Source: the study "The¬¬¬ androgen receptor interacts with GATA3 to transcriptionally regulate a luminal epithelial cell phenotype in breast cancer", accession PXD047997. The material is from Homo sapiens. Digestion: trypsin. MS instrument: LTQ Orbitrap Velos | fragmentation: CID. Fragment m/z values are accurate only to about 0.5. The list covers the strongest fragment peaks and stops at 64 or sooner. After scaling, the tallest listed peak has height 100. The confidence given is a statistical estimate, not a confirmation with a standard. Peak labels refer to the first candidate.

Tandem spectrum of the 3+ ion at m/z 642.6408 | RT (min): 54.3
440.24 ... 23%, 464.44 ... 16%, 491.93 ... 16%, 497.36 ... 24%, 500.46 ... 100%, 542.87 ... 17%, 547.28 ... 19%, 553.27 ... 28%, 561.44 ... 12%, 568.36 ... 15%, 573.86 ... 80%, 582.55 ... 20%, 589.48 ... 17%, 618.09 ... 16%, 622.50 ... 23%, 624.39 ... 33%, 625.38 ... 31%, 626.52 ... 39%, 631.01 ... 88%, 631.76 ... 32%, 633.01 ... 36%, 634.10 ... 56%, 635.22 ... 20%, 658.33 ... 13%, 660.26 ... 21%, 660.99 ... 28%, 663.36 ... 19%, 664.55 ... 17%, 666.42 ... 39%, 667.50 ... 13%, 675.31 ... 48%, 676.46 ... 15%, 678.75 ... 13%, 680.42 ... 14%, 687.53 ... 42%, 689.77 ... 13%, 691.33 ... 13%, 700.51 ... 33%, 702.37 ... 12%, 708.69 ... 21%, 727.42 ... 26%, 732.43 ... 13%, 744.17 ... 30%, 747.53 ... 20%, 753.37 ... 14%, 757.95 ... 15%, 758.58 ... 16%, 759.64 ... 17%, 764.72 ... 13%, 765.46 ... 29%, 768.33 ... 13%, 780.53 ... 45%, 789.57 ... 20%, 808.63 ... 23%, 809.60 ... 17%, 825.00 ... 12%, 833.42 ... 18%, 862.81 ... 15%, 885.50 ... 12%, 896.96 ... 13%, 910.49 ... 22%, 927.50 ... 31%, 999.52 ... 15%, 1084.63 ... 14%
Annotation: 675.31 (y5); 999.52 (y8); 500.46 (y8 2+); 573.86 (y9 2+); 631.01 (y10 2+); 687.53 (y11 2+); 744.17 (y12 2+); 808.63 (y13 2+); 440.24 (b3); 553.27 (b4); 666.42 (b5); 780.53 (b6); 927.50 (b7); 464.44 (b7 2+); 626.52 (b10 2+); 658.33 (y5-NH3); 667.50 (b5 M+1); 676.46 (y5 M+1)
Peptide: FYEILNM[Oxidation]PNLNEEQR (confidence 99%)
Formula: C84H128N22O28S
Bonds covered: 7 of 14
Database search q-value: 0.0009
Species: Staphylococcus aureus
Precursor neutral mass: 1924.901 Da
Peptide ends: one end was not made by the enzyme